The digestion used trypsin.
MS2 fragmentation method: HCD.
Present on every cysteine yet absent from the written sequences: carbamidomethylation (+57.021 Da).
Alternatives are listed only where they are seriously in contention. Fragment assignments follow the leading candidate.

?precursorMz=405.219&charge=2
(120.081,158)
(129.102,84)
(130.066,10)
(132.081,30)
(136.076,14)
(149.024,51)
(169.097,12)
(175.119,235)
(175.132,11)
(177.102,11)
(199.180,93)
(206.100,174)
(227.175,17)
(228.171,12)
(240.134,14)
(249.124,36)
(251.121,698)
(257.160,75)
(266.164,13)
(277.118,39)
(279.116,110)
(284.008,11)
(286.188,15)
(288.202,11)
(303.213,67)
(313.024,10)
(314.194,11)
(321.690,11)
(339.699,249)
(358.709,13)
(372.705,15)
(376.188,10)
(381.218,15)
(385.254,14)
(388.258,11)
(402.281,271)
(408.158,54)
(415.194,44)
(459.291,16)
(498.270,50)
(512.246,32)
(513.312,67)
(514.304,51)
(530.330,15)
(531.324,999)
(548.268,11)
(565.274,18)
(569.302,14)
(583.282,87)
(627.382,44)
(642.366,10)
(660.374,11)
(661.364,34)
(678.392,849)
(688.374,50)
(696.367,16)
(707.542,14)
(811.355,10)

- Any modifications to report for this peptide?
  No, nothing to report.

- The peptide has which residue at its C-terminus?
  R = arginine.

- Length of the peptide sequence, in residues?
  6 residues.

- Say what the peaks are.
  175.119 y(1)+; 303.213 y(2)+; 402.281 y(3)+; 531.324 y(4)+; 266.164 y(4)++; 678.392 y(5)+; 339.699 y(5)++; 279.116 b(2)+; 408.158 b(3)+; 286.188 y(2)-NH3+; 385.254 y(3)-NH3+; 513.312 y(4)-H2O+; 257.160 y(4)-H2O++; 661.364 y(5)-NH3+; 251.121 a(2)+; 228.171 internal VK; 249.124 internal FE-CO; 277.118 internal FE; 376.188 internal FEV; 120.081 immonium F

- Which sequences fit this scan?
  MFEVKR
Reliability: very strong, 99%

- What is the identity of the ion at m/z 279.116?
  The identity of the m/z 279.116 peak is b(2)+: the first 2 residues (MF), charge 1+.